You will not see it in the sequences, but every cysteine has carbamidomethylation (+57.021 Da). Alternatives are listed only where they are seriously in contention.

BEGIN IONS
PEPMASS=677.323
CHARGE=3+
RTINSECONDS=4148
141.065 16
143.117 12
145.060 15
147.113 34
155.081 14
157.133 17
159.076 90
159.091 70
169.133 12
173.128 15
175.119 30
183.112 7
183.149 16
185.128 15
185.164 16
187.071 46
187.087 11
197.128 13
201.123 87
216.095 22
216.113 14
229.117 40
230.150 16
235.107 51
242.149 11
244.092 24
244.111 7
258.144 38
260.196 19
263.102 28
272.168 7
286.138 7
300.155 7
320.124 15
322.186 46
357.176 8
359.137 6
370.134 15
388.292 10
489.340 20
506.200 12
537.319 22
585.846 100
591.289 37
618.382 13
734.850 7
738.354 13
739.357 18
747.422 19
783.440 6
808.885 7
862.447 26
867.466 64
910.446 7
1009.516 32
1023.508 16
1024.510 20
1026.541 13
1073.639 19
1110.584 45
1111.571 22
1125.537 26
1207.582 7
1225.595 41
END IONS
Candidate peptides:
#1 DAIDFGWDTFDEETKLK, 90%
Theoretical neutral mass: 2028.9317 Da
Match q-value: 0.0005
Source protein: Uncharacterized protein (PTTT1_LOCUS15334, A0A8J9T9Z0)
Residues: 107-123
Protein's organism: Phaeodactylum tricornutum
Peaks accounted for:
| m/z | ion |
|---|---|
| 147.113 | y1 |
| 260.196 | y2 |
| 388.292 | y3 |
| 489.340 | y4 |
| 618.382 | y5 |
| 747.422 | y6 |
| 862.447 | y7 |
| 1009.516 | y8 |
| 1225.595 | y10 |
| 734.850 | y12²⁺ |
| 187.071 | b2 |
| 300.155 | b3 |
| 1207.582 | y10-H2O |
| 159.076 | a2 |
| 320.124 | DFG internal |
| 359.137 | GWD internal |
| 506.200 | DFGW internal |
| 159.091 | imm. W |

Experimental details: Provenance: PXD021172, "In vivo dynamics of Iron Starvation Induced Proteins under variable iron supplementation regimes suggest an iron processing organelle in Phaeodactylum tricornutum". The sample material stems from Phaeodactylum tricornutum. The digestion used trypsin. Instrument | Q Exactive Plus.